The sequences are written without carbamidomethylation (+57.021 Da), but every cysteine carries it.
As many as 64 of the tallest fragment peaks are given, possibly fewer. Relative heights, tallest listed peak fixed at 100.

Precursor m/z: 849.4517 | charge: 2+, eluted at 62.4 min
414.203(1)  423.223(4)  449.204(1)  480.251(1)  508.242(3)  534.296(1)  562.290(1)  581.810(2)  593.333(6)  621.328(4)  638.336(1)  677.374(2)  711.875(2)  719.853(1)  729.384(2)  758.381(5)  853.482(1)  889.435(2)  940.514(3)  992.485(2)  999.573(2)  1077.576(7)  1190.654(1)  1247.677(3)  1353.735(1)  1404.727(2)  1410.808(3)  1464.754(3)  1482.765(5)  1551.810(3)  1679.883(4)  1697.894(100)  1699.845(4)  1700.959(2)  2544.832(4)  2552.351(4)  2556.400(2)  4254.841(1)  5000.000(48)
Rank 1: SKEYIHSFIGLFEK (confidence 0.99)
PTMs: none
Precursor mass error: +3.8 ppm
Share of listed intensity explained: 65%
Bond coverage: 12 of 13
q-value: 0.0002
Residues whose order the peaks leave open: S1-K2
Peaks accounted for:
414.203(1)(b7-H2O++)  423.223(4)(y3)  449.204(1)(unknown)  480.251(1)(unknown)  508.242(3)(b4)  534.296(1)(int(KEYI))  562.290(1)(unknown)  581.810(2)(b10++)  593.333(6)(y5)  621.328(4)(b5)  638.336(1)(b11++)  677.374(2)(y11++)  711.875(2)(b12++)  719.853(1)(unknown)  729.384(2)(unknown)  758.381(5)(b6)  853.482(1)(y7)  889.435(2)(unknown)  940.514(3)(y8)  992.485(2)(b8)  999.573(2)(unknown)  1077.576(7)(y9)  1190.654(1)(y10)  1247.677(3)(unknown)  1353.735(1)(y11)  1404.727(2)(b12-H2O)  1410.808(3)(unknown)  1464.754(3)(y12-H2O)  1482.765(5)(y12)  1551.810(3)(b13)  1679.883(4)(unknown)  1697.894(100)(parent)  1699.845(4)(unknown)  1700.959(2)(unknown)  2544.832(4)(unknown)  2552.351(4)(unknown)  2556.400(2)(unknown)  4254.841(1)(unknown)  5000.000(48)(unknown)

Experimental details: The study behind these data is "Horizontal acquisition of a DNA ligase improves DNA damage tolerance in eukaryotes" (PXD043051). The sample was taken from Adineta vaga. Digestion enzyme: trypsin. Measurements were performed with timsTOF Pro as the instrument.